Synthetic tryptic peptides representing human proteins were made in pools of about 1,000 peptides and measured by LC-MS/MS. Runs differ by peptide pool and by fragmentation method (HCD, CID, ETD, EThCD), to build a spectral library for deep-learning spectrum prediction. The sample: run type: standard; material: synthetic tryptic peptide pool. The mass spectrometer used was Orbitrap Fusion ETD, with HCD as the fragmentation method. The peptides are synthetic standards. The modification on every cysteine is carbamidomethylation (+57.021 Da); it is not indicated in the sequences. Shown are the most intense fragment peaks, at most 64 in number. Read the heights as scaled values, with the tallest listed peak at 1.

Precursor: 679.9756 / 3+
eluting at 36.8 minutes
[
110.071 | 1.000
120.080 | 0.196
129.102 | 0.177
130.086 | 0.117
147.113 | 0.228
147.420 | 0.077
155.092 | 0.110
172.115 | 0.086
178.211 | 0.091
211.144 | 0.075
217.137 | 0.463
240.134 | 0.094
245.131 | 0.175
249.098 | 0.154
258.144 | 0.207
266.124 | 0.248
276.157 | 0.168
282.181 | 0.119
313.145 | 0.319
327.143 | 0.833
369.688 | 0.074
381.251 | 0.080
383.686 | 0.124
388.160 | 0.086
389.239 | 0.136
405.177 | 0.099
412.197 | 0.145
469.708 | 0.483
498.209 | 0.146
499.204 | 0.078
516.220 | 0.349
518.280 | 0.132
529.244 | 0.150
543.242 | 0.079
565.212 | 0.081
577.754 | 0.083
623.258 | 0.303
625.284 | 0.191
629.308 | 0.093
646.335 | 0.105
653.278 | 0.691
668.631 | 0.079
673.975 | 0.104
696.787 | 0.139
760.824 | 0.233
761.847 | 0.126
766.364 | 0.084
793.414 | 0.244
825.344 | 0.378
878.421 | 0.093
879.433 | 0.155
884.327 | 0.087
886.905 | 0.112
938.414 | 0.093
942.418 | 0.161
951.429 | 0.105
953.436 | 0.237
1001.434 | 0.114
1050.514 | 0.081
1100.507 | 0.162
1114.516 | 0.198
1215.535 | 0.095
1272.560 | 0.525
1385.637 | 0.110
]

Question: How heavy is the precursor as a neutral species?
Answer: 2036.905 Da, from (m/z − 1.00728) × 3.

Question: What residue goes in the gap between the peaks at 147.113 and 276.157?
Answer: They sit 129.044 apart, and that matches glutamate (E) (residue mass 129.043).

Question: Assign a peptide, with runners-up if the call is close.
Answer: HQSYHIGDFCFQEIEK [high]

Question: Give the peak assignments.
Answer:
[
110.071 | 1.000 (immonium H)
120.080 | 0.196 (immonium F)
129.102 | 0.177 (y1-H2O+)
130.086 | 0.117 (y1-NH3+)
147.113 | 0.228 (y1+)
147.420 | 0.077 (none)
155.092 | 0.110 (none)
172.115 | 0.086 (none)
178.211 | 0.091 (none)
211.144 | 0.075 (none)
217.137 | 0.463 (none)
240.134 | 0.094 (none)
245.131 | 0.175 (none)
249.098 | 0.154 (b2-NH3+)
258.144 | 0.207 (y2-H2O+)
266.124 | 0.248 (b2+)
276.157 | 0.168 (y2+)
282.181 | 0.119 (none)
313.145 | 0.319 (none)
327.143 | 0.833 (b5++)
369.688 | 0.074 (none)
381.251 | 0.080 (none)
383.686 | 0.124 (b6++)
388.160 | 0.086 (internal-SYH)
389.239 | 0.136 (y3+)
405.177 | 0.099 (internal-FQE)
412.197 | 0.145 (b7++)
469.708 | 0.483 (b8++)
498.209 | 0.146 (b4-H2O+)
499.204 | 0.078 (none)
516.220 | 0.349 (b4+)
518.280 | 0.132 (y4+)
529.244 | 0.150 (none)
543.242 | 0.079 (b9++)
565.212 | 0.081 (internal-CFQE)
577.754 | 0.083 (none)
623.258 | 0.303 (b10++)
625.284 | 0.191 (a5+)
629.308 | 0.093 (y5-NH3+)
646.335 | 0.105 (y5+)
653.278 | 0.691 (b5+)
668.631 | 0.079 (none)
673.975 | 0.104 (precursor-H2O+++)
696.787 | 0.139 (b11++)
760.824 | 0.233 (b12++)
761.847 | 0.126 (y12++)
766.364 | 0.084 (b6+)
793.414 | 0.244 (y6+)
825.344 | 0.378 (b13++)
878.421 | 0.093 (none)
879.433 | 0.155 (none)
884.327 | 0.087 (none)
886.905 | 0.112 (y14++)
938.414 | 0.093 (b8+)
942.418 | 0.161 (y15-NH3++)
951.429 | 0.105 (none)
953.436 | 0.237 (y7+)
1001.434 | 0.114 (none)
1050.514 | 0.081 (none)
1100.507 | 0.162 (y8+)
1114.516 | 0.198 (none)
1215.535 | 0.095 (y9+)
1272.560 | 0.525 (y10+)
1385.637 | 0.110 (y11+)
]

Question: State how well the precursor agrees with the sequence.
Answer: The error is 0.0 ppm, given a calculated m/z of 679.9756.

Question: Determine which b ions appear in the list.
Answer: b2, b4, b5, b6, b7, b8, b9, b10, b11, b12 and b13.

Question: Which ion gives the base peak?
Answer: m/z 110.071 is due to immonium H, that is, the immonium ion of histidine.